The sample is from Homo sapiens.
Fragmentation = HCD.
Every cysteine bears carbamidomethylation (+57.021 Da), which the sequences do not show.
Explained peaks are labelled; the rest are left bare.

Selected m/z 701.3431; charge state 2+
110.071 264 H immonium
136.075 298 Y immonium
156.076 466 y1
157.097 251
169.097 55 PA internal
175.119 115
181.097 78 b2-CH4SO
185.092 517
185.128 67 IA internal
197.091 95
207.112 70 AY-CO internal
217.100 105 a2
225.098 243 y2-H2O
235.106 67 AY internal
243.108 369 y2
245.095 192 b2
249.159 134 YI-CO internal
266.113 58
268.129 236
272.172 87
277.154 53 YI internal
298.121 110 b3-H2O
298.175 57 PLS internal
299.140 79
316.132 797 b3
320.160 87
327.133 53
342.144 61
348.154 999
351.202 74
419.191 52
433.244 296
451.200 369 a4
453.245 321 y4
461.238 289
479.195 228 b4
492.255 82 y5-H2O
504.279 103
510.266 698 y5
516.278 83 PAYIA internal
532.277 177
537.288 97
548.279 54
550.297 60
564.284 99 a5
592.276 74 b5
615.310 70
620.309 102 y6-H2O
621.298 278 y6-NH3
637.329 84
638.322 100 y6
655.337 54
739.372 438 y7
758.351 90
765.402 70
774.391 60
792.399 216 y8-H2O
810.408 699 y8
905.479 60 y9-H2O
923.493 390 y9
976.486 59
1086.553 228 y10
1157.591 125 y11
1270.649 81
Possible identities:
  M(ox)PAYIATQGPLSH | secure
Modifications: oxidation on M1; Formula: C62H96N16O19S; Monoisotopic mass: 1400.6758 Da; Error: -3.0 ppm; Intensity explained: 65%; Bond coverage: 10 of 12; Protein match: Receptor-type tyrosine-protein phosphatase-like N (PTPRN, Q16849); Taxon: Homo sapiens